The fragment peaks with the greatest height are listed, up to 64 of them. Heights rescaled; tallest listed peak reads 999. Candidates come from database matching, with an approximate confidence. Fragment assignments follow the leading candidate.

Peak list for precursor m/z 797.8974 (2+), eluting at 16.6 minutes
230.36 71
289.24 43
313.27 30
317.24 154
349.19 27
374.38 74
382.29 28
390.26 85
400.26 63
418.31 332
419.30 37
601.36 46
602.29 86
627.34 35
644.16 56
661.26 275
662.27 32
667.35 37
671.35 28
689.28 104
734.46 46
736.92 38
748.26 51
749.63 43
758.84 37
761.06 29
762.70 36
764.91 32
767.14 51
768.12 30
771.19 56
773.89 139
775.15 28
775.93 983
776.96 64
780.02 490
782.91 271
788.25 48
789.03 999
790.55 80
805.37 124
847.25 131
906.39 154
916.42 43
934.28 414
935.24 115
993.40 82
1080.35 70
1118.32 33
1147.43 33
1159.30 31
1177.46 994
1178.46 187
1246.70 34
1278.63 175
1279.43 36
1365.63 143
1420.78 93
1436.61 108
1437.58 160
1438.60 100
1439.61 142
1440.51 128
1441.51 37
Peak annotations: 349.19 -> y3; 661.26 -> y6; 748.26 -> y7; 805.37 -> y8; 906.39 -> y9; 993.40 -> y10; 1080.35 -> y11; 1177.46 -> y12; 1278.63 -> y13; 317.24 -> b1; 418.31 -> b2; 602.29 -> b4; 689.28 -> b5; 790.55 -> b6; 847.25 -> b7; 934.28 -> b8; 1118.32 -> b10; 1246.70 -> b11; 1420.78 -> b13; 644.16 -> y6-NH3; 788.25 -> y8-NH3; 400.26 -> b2-H2O; 671.35 -> b5-H2O; 916.42 -> b8-H2O; 289.24 -> a1; 390.26 -> a2; 789.03 -> prec-H2O++; 419.30 -> b2 M+1; 662.27 -> y6 M+1; 935.24 -> b8 M+1; 1178.46 -> y12 M+1
Rank 1: (tmt)-STPSSTGSPSQSSR
Reliability: 99%
Formula: C60[13C]4H108N19[15N]O27
Calculated monoisotopic mass: 1593.7797 Da
Mass error: +0.3 ppm
Species: Mus musculus
Neutral mass: 1593.780 Da

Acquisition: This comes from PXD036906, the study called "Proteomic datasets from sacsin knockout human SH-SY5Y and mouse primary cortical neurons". The sample derives from Mus musculus. Enzyme: trypsin. The technique used to fragment the peptides was CID. The fragment scans are low resolution (about ±0.5 m/z).